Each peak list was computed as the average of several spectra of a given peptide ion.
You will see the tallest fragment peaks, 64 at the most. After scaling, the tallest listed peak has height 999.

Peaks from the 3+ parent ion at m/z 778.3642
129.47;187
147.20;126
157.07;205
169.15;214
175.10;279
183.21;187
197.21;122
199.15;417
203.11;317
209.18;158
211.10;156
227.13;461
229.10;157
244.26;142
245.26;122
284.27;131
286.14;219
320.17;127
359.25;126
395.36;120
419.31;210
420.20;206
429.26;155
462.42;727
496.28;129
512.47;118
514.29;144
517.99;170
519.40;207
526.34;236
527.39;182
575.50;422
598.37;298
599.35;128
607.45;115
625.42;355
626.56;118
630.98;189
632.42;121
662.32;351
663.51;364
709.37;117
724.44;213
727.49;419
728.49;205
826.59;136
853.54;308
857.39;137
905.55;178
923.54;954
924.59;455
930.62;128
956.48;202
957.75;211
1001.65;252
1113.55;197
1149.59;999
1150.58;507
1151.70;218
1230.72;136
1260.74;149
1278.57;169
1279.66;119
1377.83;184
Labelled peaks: [(147.20, "y1"), (284.27, "y2"), (598.37, "y5"), (727.49, "y6"), (826.59, "y7"), (923.54, "y8"), (462.42, "y8++"), (1149.59, "y10"), (575.50, "y10++"), (1278.57, "y11"), (1377.83, "y12"), (1001.65, "y18++"), (203.11, "b2"), (429.26, "b4"), (857.39, "b8"), (956.48, "b9"), (709.37, "y6-H2O"), (905.55, "y8-H2O"), (630.98, "y11-H2O++"), (519.40, "b10-H2O++"), (632.42, "b12-H2O++"), (175.10, "a2"), (514.29, "a5"), (599.35, "y5 isotope"), (728.49, "y6 isotope"), (924.59, "y8 isotope"), (1150.58, "y10 isotope"), (1279.66, "y11 isotope")]
Plausible peptides:
- SDEPLEGEVVEPEPVEADQHK	99%
Modified residues: none; Calculated monoisotopic mass: 2332.0707 Da; Order not fixed by the main ion series: S1-D2, L5-E8, P12-E13, A17-Q19

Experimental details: The sample was taken from Zea mays. The spectra were recorded with HCD fragmentation. Fragment tolerance: 0.5 m/z.